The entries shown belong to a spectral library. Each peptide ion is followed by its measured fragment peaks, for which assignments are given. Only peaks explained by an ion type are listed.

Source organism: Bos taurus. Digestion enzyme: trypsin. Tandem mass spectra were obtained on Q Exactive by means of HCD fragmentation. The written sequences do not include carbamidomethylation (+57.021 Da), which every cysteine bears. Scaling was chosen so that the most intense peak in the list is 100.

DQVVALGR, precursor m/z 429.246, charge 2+
175.119 / 20 y1
226.082 / 14 b2-H2O
227.066 / 19 b2-NH3
232.142 / 7 y2
244.093 / 99 b2
326.136 / 7 b3-NH3
328.198 / 6 y3-NH3
343.162 / 20 b3
345.225 / 12 y3
416.263 / 57 y4
515.331 / 100 y5
614.400 / 92 y6
P(correct): 99%

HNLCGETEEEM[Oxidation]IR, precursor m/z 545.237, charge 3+
175.119 / 45 y1
252.110 / 41 b2
288.203 / 19 y2
347.180 / 18 b3-H2O
365.191 / 33 b3
371.240 / 15 y3-CH4SO
435.237 / 22 y3
462.190 / 17 b8-H2O²⁺
500.282 / 25 y4-CH4SO
525.222 / 55 b4
564.281 / 54 y4
582.245 / 38 b5
629.327 / 45 y5-CH4SO
693.325 / 100 y5
711.286 / 65 b6
758.366 / 35 y6-CH4SO
794.327 / 24 b7-H2O
795.317 / 14 b7-NH3
812.343 / 23 b7
822.359 / 42 y6
859.411 / 27 y7-CH4SO
923.406 / 32 y7
P(correct): 99%

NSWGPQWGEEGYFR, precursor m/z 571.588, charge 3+
159.092 / 100 imm. W
175.119 / 66 y1
202.082 / 25 b2
322.187 / 31 y2
542.271 / 77 y4
671.311 / 65 y5
800.365 / 28 y6
857.377 / 77 y7
P(correct): 99%

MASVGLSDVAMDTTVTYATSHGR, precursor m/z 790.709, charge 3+
175.089 / 29 a2
175.118 / 32 y1
203.084 / 31 b2
272.107 / 45 b3-H2O
290.116 / 28 b3
373.174 / 14 int GLSD
541.275 / 14 b6-H2O
557.283 / 18 y5
628.323 / 34 y6
755.854 / 23 y14²⁺
773.366 / 100 y7-H2O
892.427 / 76 y8
906.413 / 29 y17²⁺
906.918 / 44 y17²⁺+i
991.478 / 84 y9
1092.542 / 34 y10
1193.597 / 25 y11
1308.621 / 21 y12
1439.653 / 14 y13
1440.667 / 17 y13+i
1510.689 / 25 y14
P(correct): 99%